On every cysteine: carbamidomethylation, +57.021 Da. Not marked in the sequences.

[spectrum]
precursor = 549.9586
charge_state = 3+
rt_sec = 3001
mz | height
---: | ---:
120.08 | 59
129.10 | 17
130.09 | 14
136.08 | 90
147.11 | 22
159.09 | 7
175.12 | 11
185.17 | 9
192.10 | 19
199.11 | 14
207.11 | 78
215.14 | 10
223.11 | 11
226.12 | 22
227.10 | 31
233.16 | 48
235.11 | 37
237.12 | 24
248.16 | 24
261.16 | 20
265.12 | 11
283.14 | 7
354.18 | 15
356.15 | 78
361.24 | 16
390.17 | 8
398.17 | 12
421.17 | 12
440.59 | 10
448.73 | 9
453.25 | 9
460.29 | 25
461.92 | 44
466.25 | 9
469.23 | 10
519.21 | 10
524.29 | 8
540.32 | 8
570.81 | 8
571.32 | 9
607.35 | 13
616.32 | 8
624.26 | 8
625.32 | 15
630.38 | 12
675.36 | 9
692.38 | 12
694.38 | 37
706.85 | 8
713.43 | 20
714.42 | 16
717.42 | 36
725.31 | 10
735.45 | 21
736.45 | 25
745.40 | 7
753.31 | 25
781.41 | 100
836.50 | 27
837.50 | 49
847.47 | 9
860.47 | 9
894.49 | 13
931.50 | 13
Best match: YTPQQVAM(ox)AT(-h2o)VTALR
Estimated confidence: outside chance
Observed mass: 1646.854 Da
Peak assignments: imm(Y) = 136.08, y1 = 175.12, a2 = 237.12, b2 = 265.12, y4 = 460.29, y13^3 = 461.92, y9^2 = 466.25, y11-18^2 = 570.81, y11-18^2 M+1 = 571.32, y13^2 = 692.38, y7 = 713.43, y8 = 860.47, y9 = 931.50

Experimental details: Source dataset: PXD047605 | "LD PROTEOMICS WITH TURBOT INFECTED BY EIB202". The biological source of the sample is Scophthalmus maximus. Digestion: trypsin. Which instrument and fragmentation? Q Exactive HF and HCD.